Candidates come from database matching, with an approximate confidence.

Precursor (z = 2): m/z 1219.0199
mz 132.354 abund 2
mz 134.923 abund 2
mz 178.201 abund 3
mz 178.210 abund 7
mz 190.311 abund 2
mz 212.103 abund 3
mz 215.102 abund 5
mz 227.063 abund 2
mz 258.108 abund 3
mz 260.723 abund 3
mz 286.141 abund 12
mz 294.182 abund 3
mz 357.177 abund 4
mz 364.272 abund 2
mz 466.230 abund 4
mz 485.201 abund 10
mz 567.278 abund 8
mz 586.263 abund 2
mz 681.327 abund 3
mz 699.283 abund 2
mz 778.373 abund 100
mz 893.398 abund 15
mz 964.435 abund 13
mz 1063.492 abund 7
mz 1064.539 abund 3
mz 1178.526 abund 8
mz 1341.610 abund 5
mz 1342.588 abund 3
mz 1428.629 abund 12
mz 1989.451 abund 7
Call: VDAAEDSSSFSYDVADPNTGDFK
P(correct): 0.99
Modified residues: none
Chemical formula: C104H149N25O43
Monoisotopic mass: 2436.0241 Da
Error: +0.5 ppm
Measured neutral mass: 2436.025 Da
Labelled peaks: 212.10 (internal-PN), 215.10 (b2), 258.11 (internal-DAA), 286.14 (b3), 294.18 (y2), 357.18 (b4), 466.23 (y4), 485.20 (internal-SFSY), 567.28 (y5), 681.33 (y6), 778.37 (y7), 893.40 (y8), 964.44 (y9), 1063.49 (y10), 1178.53 (y11), 1341.61 (y12), 1428.63 (y13)

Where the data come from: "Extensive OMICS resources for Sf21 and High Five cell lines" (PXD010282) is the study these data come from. Species listed for the study: Spodoptera frugiperda and Trichoplusia ni. Recorded for this sample: strain: High Five; material: cells; extract: tryptic peptides, high pH reversed-phase prefractionated; method: MaxQuant Andromeda peak list, HCD FTMS. Proteolytic enzyme: trypsin. Peaks come from MaxQuant's processed lists, in which most multiply charged fragments are given as 1+.